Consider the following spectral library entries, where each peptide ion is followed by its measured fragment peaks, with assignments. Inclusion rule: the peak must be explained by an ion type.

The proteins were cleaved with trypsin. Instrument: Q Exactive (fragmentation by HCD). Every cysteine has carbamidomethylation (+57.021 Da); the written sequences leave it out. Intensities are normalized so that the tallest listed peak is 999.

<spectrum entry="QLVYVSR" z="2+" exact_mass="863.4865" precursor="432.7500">
<mass_to_charge>158.092 175.119 187.107 214.154 224.139 225.122 235.144 242.149 245.124 262.150 263.137 323.207 324.188 341.218 344.192 361.219 376.224 423.745 486.272 507.253 524.281 623.349 736.433</mass_to_charge>
<relInt>95 360 32 281 348 53 196 80 173 287 138 88 59 41 54 464 76 163 46 49 999 923 105</relInt>
<assignment>"y1-NH3" "y1" "internal VS" "a2" "b2-H2O" "b2-NH3" "internal VY-CO" "b2" "y2-NH3" "y2" "internal VY" "b3-H2O" "b3-NH3" "b3" "y3-NH3" "y3" "internal LVY" "prec-H2O 2+" "b4-H2O" "y4-NH3" "y4" "y5" "y6"</assignment>
</spectrum>
Assignment confidence: 99%

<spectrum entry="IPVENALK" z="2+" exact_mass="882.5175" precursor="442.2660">
<mass_to_charge>158.091 169.133 183.148 186.086 197.127 201.122 211.143 229.117 244.091 260.195 297.117 299.169 315.128 326.169 331.232 343.159 385.722 414.195 428.210 440.211 445.275 511.247 556.307 557.285 574.316 596.338 607.306 624.332 673.383 753.413 770.435</mass_to_charge>
<relInt>49 738 269 38 302 53 249 57 74 124 80 66 186 187 89 78 999 158 53 142 232 420 129 194 789 125 51 145 979 35 845</relInt>
<assignment>"internal NA-CO" "internal PV-CO" "a2" "internal NA" "internal PV" "internal VE-CO" "b2" "internal VE" "internal EN" "y2" "internal ENA-H2O" "internal NAL" "internal ENA" "internal PVE" "y3" "internal VEN" "y7 2+" "internal VENA" "internal ENAL" "internal PVEN" "y4" "internal PVENA" "y5-H2O" "y5-NH3" "y5" "a6" "b6-NH3" "b6" "y6" "y7-NH3" "y7"</assignment>
</spectrum>
Assignment confidence: 99%

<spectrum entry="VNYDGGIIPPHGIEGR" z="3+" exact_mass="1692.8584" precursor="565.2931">
<mass_to_charge>158.092 175.118 186.122 197.091 214.118 228.133 230.077 232.139 334.676 343.160 361.182 383.202 393.139 431.729 531.280 765.398 862.449 975.531</mass_to_charge>
<relInt>62 327 78 121 387 142 128 107 128 176 95 82 92 459 85 299 999 131</relInt>
<assignment>"y1-NH3" "y1" "a2" "b2-NH3" "b2" "internal GGI" "internal DGG" "y2" "y6 2+" "internal DGGI" "y3" "y7 2+" "internal NYD" "y8 2+" "y5" "y7" "y8" "y9"</assignment>
</spectrum>
Assignment confidence: 99%

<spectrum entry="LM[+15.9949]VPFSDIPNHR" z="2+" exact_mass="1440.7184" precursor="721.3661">
<mass_to_charge>175.118 183.148 197.127 211.143 261.125 296.195 332.160 360.193 447.184 506.245 523.270 541.773 591.302 636.354 751.380 838.412 985.479 1065.502 1082.531 1181.605</mass_to_charge>
<relInt>194 30 130 64 905 68 28 166 100 72 300 93 54 360 58 140 126 64 999 153</relInt>
<assignment>"y1" "internal IP-CO" "b2-CH4SO" "internal IP" "b2" "b3-CH4SO" "internal PFS" "b3" "internal PFSD" "y4-NH3" "y4" "y9 2+" "y10 2+" "y5" "y6" "y7" "y8" "y9-NH3" "y9" "y10"</assignment>
</spectrum>
Assignment confidence: 99%